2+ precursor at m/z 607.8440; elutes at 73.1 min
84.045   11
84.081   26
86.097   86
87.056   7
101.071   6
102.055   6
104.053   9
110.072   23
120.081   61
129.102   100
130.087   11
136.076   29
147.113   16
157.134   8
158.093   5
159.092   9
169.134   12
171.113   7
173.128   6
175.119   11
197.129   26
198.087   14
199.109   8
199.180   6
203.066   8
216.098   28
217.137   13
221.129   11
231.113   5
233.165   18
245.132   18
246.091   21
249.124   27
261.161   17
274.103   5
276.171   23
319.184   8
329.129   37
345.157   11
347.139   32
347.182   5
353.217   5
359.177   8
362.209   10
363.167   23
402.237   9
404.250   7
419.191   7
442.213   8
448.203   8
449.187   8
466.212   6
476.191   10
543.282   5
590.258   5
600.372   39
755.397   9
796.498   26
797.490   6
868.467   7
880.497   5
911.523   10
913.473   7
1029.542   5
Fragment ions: 147.113 = y1 | 404.250 = y4 | 600.372 = y6 | 796.498 = y8 | 911.523 = y9 | 419.191 = b3 | 868.467 = b8 | 130.087 = y1-NH3 | 129.102 = a1 | 276.171 = a2 | 353.217 = int VPVG | 84.081 = imm(K-NH3) | 120.081 = imm(F)
Rank 1: [Carbamidomethyl]-VFDPVPVGVTK 70%

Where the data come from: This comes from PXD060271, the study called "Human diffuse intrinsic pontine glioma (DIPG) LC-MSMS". Sample species: Homo sapiens. The sample: material: cells; extract: anti-Flag immunoprecipitation. For digestion, trypsin was used. Instrument and fragmentation method: Q Exactive HF, HCD.